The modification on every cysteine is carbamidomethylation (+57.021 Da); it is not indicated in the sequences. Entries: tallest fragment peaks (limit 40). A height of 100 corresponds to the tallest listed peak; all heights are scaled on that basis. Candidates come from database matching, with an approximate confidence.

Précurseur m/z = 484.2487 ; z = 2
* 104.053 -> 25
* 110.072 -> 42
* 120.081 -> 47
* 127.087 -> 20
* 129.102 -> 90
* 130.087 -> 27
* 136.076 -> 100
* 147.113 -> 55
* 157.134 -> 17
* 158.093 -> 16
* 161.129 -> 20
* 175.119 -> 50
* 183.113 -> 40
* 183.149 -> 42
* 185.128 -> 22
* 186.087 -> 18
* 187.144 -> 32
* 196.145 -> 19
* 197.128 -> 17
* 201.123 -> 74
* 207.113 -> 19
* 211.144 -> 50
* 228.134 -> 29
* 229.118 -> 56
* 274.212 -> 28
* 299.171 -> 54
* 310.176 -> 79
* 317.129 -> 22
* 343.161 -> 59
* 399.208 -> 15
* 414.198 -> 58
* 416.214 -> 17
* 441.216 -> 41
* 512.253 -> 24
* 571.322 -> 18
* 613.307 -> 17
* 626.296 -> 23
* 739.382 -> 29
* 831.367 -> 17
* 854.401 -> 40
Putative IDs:
* IDLNAMYK (confident)
Modifications: none
Error: -1.7 ppm
Share of listed intensity explained: 58%
Cleavages seen: 7 of 7
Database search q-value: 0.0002
From protein: Sec14 cytosolic factor (NCU02263, Q7S5A2)
Organism: Neurospora crassa
Residues the ladder does not order: none
Assigned peaks:
mz,ion
104.053,imm M
129.102,y1-H2O
130.087,y1-NH3
136.076,imm Y
147.113,y1
201.123,a2
229.118,b2
299.171,internal LNA
310.176,y2
317.129,internal NAM
343.161,internal DLN
414.198,internal DLNA
441.216,y3
512.253,y4
626.296,y5
739.382,y6
854.401,y7

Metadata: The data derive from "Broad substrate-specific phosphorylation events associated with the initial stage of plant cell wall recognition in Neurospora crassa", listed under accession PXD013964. organism=Neurospora crassa. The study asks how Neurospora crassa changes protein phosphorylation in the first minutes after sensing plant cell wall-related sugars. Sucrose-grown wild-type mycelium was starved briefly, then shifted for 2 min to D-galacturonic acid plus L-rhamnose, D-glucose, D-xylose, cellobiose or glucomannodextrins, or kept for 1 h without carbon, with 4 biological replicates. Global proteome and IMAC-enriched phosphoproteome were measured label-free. Sample details: strain: FGSC 2489; genotype: wild type; medium: Vogel's salts, pre-grown on 2% sucrose; treatment: glucomannodextrins; dose: 2 mM; time: 2 minute. The proteins were cleaved with trypsin. Instrument: Q Exactive.